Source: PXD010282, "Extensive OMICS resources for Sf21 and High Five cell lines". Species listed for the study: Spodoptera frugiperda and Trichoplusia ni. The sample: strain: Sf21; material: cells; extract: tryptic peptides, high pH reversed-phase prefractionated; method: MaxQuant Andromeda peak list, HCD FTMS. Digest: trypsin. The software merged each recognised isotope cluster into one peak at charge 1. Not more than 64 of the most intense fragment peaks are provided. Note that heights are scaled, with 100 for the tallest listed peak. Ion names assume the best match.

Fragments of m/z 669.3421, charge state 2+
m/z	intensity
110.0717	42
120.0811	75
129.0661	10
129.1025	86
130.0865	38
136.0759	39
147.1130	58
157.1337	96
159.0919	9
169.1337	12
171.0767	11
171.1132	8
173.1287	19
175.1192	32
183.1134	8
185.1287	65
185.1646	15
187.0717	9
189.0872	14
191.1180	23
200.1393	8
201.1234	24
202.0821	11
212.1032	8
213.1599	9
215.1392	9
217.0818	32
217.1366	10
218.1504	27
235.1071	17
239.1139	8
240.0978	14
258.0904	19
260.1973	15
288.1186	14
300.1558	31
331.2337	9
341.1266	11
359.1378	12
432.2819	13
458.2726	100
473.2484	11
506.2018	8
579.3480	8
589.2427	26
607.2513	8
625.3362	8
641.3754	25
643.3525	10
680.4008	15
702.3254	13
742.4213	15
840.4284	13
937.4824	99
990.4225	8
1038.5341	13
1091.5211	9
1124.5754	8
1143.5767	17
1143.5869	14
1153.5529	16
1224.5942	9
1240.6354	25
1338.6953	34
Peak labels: 147.1130 -> y1, 218.1504 -> y2, 331.2337 -> y3, 432.2819 -> y4, 579.3480 -> y5, 680.4008 -> y6, 840.4284 -> y7, 937.4824 -> y8, 1038.5341 -> y9, 1153.5529 -> y10, 1224.5942 -> y11, 185.1287 -> b2, 300.1558 -> b3, 129.1025 -> y1-H2O, 130.0865 -> y1-NH3, 200.1393 -> y2-H2O, 201.1234 -> y2-NH3, 157.1337 -> a2, 187.0717 -> internal-AD, 189.0872 -> internal-DT-CO, 215.1392 -> internal-TI, 217.0818 -> internal-DT, 258.0904 -> internal-PC(+57.02), 288.1186 -> internal-ADT, 341.1266 -> internal-TPC(+57.02)-H2O, 359.1378 -> internal-TPC(+57.02), 607.2513 -> internal-PC(+57.02)TFT, 120.0811 -> immonium F
Plausible peptides:
1) IADTPC(+57.02)TFTIAK (confidence 0.99)
Chemical formula: C59H96N14O19S | Precursor error: -0.0 ppm | Share of listed intensity explained: 56% | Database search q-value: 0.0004 | Precursor neutral mass: 1336.670 Da | Order not fixed by the main ion series: none